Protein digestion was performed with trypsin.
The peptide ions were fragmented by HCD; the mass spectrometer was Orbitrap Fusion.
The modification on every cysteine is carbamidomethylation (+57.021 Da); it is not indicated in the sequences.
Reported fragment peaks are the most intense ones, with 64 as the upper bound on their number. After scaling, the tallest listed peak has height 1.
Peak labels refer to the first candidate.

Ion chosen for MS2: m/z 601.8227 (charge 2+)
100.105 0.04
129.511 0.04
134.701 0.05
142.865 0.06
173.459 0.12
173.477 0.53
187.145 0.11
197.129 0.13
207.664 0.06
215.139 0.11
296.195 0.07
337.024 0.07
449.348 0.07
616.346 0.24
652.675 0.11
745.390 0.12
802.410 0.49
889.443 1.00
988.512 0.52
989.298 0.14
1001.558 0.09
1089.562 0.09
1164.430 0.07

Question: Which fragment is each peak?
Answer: y5 = 616.346; y6 +E = 745.390; y7 +G = 802.410; y8 +S = 889.443; y9 +V = 988.512; y10 +T = 1089.562; b2 +LT = 215.139; b2-H2O = 197.129; a2 = 187.145

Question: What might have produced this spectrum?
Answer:
#1 LTVSGEVVNER (near certain, 99%)

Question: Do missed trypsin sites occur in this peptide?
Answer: No missed cleavages.

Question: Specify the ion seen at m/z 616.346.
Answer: The identity of the m/z 616.346 peak is y5: the last 5 residues (VVNER), charge 1+.